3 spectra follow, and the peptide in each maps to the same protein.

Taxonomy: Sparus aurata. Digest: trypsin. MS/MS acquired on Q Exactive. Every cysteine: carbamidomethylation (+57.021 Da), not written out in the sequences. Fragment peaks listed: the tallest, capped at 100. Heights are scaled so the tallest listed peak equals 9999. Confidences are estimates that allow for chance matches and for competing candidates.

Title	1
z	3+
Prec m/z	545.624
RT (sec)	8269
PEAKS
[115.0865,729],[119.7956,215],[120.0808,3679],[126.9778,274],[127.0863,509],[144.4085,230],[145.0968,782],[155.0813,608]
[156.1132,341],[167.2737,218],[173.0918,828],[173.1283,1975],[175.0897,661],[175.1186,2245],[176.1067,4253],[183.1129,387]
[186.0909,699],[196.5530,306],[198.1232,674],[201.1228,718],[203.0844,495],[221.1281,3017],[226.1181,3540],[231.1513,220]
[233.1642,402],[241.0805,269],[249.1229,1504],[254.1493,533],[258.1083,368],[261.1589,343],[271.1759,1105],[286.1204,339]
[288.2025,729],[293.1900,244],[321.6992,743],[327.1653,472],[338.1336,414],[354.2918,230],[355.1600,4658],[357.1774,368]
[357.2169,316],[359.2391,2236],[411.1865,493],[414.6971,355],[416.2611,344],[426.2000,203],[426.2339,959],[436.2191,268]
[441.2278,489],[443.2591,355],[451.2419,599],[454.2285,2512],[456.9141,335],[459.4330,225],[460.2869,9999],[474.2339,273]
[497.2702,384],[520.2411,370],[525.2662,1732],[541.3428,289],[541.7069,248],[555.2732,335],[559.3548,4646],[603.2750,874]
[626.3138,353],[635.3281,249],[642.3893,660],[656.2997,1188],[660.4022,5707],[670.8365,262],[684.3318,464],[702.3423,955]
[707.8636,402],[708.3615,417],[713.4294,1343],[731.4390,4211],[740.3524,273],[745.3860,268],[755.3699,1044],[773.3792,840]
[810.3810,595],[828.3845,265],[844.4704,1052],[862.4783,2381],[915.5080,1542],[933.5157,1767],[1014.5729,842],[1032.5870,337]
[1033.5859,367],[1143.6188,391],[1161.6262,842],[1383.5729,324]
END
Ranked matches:
  FTPQEVAMATVTALR (prob. 99%)
Labelled peaks:
460.2869  y4
660.4022  y6
355.1600  int PQE
559.3548  y5
731.4390  y7
120.0808  immonium F
226.1181  int PQ
221.1281  a2
454.2285  int PQEV
862.4783  y8
175.1186  y1
359.2391  y3
173.1283  int TV-CO
933.5157  y9
525.2662  int PQEVA
915.5080  y9-H2O
249.1229  b2
713.4294  y7-H2O
271.1759  y2-NH3
844.4704  y8-H2O
755.3699  b7-H2O
702.3423  b6
603.2750  b5
1014.5729  y10-H2O
1161.6262  y11
773.3792  b7
173.0918  int AT
145.0968  int AT-CO
321.6992  y6-H2O++
288.2025  y2
201.1228  int TV
198.1232  int PQ-CO
175.0897  int AM-CO
642.3893  y6-H2O
155.0813  int AT-H2O
203.0844  int AM
327.1653  int TPQ
684.3318  b6-H2O
1143.6188  y11-H2O
183.1129  int TV-H2O
357.1774  int QEV
258.1083  int QE
1033.5859  y10 13C
443.2591  y4-NH3
1032.5870  y10
357.2169  y7-H2O++
541.3428  y5-H2O
474.2339  b4
745.3860  a7

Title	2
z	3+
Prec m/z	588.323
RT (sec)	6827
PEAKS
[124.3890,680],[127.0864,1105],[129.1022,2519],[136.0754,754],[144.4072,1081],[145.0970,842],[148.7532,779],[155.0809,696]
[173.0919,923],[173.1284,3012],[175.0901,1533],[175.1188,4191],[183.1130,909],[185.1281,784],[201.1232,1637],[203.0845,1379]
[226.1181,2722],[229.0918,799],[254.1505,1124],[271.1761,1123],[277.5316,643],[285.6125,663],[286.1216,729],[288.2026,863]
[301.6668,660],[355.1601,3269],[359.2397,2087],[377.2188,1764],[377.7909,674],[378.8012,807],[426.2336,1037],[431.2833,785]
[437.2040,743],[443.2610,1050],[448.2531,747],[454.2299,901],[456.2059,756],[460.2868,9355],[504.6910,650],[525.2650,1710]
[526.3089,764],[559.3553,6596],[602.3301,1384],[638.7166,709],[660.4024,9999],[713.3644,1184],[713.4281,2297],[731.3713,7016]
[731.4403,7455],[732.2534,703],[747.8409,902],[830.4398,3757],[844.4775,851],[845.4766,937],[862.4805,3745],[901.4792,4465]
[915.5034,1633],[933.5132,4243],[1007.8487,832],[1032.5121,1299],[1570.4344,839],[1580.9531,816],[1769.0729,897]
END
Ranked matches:
  KFTPQEVAMATVTALR (prob. 99%)
Labelled peaks:
660.4024  y6
460.2868  y4
731.4403  y7
731.3713  b6
559.3553  y5
901.4792  b8
933.5132  y9
175.1188  y1
830.4398  b7
862.4805  y8
355.1601  int PQE
173.1284  int TV-CO
226.1181  int PQ
713.4281  y7-H2O
359.2397  y3
377.2188  b3
525.2650  int PQEVA
201.1232  int TV
915.5034  y9-H2O
175.0901  int AM-CO
602.3301  b5
203.0845  int AM
1032.5121  b9
713.3644  b6-H2O
271.1761  y2-NH3
443.2610  y4-NH3
173.0919  int AT
183.1130  int TV-H2O
454.2299  int PQEV
288.2026  y2
844.4775  y8-H2O
145.0970  int AT-CO
185.1281  int AL
456.2059  int TPQE
155.0809  int AT-H2O
301.6668  b5++

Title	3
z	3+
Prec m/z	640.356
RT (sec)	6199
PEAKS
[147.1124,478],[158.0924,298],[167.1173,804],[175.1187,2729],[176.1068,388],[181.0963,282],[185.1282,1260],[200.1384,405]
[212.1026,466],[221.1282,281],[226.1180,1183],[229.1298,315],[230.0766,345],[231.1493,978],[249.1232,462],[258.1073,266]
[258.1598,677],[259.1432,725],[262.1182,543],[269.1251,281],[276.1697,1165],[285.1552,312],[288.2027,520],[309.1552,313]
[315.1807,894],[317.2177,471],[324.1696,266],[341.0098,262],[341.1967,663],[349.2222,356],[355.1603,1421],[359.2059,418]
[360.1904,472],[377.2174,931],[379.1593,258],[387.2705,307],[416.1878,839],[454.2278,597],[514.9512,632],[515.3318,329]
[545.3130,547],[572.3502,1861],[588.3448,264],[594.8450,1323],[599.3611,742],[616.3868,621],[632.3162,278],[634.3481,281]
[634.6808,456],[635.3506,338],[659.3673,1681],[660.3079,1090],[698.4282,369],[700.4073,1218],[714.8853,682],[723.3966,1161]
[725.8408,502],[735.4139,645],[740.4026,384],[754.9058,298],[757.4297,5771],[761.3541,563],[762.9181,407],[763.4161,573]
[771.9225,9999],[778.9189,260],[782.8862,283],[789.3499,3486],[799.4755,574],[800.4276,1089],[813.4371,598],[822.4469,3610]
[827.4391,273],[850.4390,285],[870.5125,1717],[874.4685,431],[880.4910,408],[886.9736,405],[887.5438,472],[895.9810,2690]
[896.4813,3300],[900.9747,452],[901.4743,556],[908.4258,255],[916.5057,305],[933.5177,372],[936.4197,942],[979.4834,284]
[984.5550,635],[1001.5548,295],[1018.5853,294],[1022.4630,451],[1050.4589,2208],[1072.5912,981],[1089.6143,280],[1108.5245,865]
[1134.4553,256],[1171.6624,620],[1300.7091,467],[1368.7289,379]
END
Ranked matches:
  KFTPQEVAMATVTALRR (prob. 99%)
Labelled peaks:
771.9225  y14++
822.4469  y15++
896.4813  y16++ 13C
175.1187  y1
895.9810  y16++
870.5125  y8-NH3
659.3673  y12++
355.1603  int PQE
594.8450  y11++
185.1282  int AL
226.1180  int PQ
276.1697  b2
723.3966  y13++
1072.5912  y10-NH3
377.2174  b3
599.3611  y5-NH3
259.1432  b2-NH3
714.8853  y13-NH3++
258.1598  b2-H2O
514.9512  y14+++
616.3868  y5
1171.6624  y11-NH3
813.4371  y15-H2O++
454.2278  int PQEV
799.4755  y7-NH3
763.4161  y14-NH3++
901.4743  b8
545.3130  y10++
887.5438  y8
360.1904  b3-NH3
1300.7091  y12-NH3
249.1232  int FT
634.6808  precursor-NH3+++
359.2059  b3-H2O
762.9181  y14-H2O++
886.9736  y16-H2O++
698.4282  y6-NH3
349.2222  a3
158.0924  y1-NH3
1001.5548  y9-NH3
1018.5853  y9
221.1282  int FT-CO
634.3481  precursor-H2O+++
1089.6143  y10
258.1073  int QE

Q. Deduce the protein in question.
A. Fructose-bisphosphate aldolase B (aldob, P53447).

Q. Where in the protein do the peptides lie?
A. KFTPQEVAMATVTALR (243-258), KFTPQEVAMATVTALRR (243-259), FTPQEVAMATVTALR (244-258).

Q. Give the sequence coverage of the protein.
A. Sequence coverage is 5% (17 of 364 residues).